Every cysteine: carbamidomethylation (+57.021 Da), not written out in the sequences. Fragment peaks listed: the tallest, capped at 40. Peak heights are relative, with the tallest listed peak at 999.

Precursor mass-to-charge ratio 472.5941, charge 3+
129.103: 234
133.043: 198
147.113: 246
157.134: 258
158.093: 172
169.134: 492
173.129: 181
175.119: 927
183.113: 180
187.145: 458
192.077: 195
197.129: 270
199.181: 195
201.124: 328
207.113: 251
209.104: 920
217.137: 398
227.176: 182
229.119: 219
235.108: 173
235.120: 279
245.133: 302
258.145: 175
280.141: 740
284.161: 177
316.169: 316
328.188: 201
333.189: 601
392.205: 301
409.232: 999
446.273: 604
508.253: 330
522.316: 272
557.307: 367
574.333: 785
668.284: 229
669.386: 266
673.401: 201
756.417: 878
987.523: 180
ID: IMALGADAVQLGTR
Certainty: 98%
Elemental formula: C60H106N18O19S
Precursor mass error: +0.2 ppm
Organism: Fusobacterium nucleatum
Observed mass: 1414.760 Da
Order taken from the database: I1-M2, G5-A8, G12-T13
Matched peaks: y1-NH3 = 158.093 | y1 = 175.119 | a2 = 217.137 | b2 = 245.133 | b3 = 316.169 | y3 = 333.189 | y4 = 446.273 | y5 = 574.333 | y6 = 673.401 | y10 = 987.523
Looks chimeric with: AHAIDCMDTISFLPHR, 4+, precursor 471.73. Ions: b2 = 209.104 | b3 = 280.141 | y3 = 409.232 | b5 = 508.253 | y4 = 522.316 | b6 = 668.284 | y5 = 669.386 | y6 = 756.417

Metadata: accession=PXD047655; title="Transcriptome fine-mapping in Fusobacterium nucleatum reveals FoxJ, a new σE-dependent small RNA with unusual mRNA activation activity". Origin (species): Fusobacterium nucleatum subsp. nucleatum ATCC 23726. Recorded for this sample: strain: ATCC 23726; material: cells; genome: NZ_CP028109.1. Peptides were produced with trypsin as the protease. Instrument and fragmentation method: Orbitrap Fusion, HCD.